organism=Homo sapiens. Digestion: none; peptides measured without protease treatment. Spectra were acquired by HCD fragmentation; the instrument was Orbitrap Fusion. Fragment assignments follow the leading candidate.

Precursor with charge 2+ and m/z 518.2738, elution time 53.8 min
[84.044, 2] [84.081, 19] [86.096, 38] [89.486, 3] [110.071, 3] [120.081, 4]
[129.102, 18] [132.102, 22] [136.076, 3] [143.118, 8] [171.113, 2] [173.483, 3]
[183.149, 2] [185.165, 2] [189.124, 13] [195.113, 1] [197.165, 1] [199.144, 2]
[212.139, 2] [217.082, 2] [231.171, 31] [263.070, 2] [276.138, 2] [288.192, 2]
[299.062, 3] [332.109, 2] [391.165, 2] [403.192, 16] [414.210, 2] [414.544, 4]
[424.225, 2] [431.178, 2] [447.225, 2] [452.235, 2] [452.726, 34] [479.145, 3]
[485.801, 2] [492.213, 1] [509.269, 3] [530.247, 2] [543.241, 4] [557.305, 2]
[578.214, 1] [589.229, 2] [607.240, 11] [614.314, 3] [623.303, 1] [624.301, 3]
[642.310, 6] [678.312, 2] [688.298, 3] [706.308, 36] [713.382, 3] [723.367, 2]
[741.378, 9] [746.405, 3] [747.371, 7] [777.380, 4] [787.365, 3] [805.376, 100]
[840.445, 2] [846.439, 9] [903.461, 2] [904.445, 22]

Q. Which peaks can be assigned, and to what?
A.
- y1 +L, 132.102
- y2 +V, 231.171
- b2 +KM(+15.99), 276.138
- b3 +D, 391.165
- b4 +T, 492.213
- b5 +D, 607.240
- b6 +V, 706.308
- b7 +V, 805.376
- b7^2, 403.192
- b8 +V, 904.445
- b8^2, 452.726
- b2-CH4SO, 212.139
- b5-CH4SO, 543.241
- b5-H2O, 589.229
- b6-CH4SO, 642.310
- b6-H2O, 688.298
- b7-CH4SO, 741.378
- b7-H2O, 787.365
- b8-CH4SO, 840.445
- a6, 678.312
- a7, 777.380
- prec-H2O^2, 509.269
- int(VV), 199.144
- int(DT), 217.082
- int(M(+15.99)D), 263.070
- int(DTD), 332.109
- int(DTDV), 431.178
- int(M(+15.99)DTD), 479.145
- imm. K-NH3, 84.081
- imm. L/I, 86.096

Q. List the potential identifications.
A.
1. KM(+15.99)DTDVVVL: secure, 99%
Probably co-isolated: KM(+15.99)QETLVGL, charge 2, m/z 517.78; its peaks: y2 189.124, y3 288.192, b6 747.371, b7 846.439, b8 903.461